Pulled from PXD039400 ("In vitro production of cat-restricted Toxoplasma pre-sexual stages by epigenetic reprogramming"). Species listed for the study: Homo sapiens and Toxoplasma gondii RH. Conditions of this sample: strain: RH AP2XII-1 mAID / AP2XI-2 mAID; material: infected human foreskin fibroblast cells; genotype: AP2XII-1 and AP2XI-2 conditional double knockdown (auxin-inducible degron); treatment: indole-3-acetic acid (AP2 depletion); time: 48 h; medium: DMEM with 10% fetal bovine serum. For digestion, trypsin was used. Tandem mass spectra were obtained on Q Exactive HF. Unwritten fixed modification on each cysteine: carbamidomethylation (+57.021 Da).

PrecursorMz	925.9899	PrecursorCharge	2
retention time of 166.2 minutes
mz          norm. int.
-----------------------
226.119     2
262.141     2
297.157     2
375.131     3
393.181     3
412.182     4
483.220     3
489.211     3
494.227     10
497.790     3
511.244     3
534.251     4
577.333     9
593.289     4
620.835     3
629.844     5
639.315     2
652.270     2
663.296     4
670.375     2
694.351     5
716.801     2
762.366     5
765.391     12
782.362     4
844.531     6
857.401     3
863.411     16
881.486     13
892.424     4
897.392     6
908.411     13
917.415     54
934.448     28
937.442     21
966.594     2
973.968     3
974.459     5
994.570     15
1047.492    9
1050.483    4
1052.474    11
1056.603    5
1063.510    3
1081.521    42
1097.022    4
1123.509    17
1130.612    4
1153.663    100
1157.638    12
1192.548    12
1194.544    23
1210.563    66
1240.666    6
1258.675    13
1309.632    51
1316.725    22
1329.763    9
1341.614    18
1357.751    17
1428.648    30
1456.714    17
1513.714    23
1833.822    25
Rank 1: RPTLEGLNIYTVTMDK (0.90)
Mods: none; Elemental formula: C81H135N21O26S; Calculated monoisotopic mass: 1849.9608 Da; Precursor mass error: +2.4 ppm; Matched intensity: 16%; Bonds covered: 7 of 15; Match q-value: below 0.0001; Protein: SRS domain-containing protein (TGRH88_038660, A0A7J6K0Q8); Position in protein: 121-136; Observed mass: 1849.965 Da; Residues whose order the peaks leave open: R1-N8, D15-K16
Annotated peaks: y2 = 262.141, y3 = 393.181, y4 = 494.227, b9 2+ = 497.790, y9-NH3 2+ = 534.251, y5 = 593.289, b11-H2O 2+ = 620.835, b11 2+ = 629.844, b12-H2O 2+ = 670.375, y6 = 694.351, y7 = 857.401, b8 = 881.486, b9 = 994.570, b10 = 1157.638, b11-H2O = 1240.666, b11 = 1258.675, a12 = 1329.763, b12 = 1357.751
Probably mixed in: APQADVVFLPGNHSFAADGDSTAMISR, charge 3, m/z 925.45; its peaks: b3 = 297.157, b5 = 483.220, y7 = 765.391, y9 = 937.442, y10 = 1052.474, y11 = 1123.509, y12 = 1194.544, y13 = 1341.614, y14 = 1428.648, y18 = 1833.822